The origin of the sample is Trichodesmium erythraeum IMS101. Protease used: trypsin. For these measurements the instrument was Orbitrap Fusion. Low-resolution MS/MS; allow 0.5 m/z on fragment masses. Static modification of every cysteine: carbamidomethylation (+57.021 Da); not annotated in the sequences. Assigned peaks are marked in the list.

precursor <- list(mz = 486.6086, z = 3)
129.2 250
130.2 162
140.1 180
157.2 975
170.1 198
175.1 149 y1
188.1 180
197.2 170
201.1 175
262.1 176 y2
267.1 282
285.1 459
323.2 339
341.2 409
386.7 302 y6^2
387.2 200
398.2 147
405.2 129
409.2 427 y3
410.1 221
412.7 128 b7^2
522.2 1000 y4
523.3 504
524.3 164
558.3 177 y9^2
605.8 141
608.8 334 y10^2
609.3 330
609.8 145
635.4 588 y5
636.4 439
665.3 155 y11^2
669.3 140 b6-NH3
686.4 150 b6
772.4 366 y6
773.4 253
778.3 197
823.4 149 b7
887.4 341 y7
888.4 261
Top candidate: KLTDIDHLLFSR (0.99)
Modified residues: none
Monoisotopic mass: 1456.8038 Da
Bonds covered: 10 of 11
From protein: Phytoene dehydrogenase (Tery_4011, Q10XJ3)
Order not shown by the fragments: D4-I5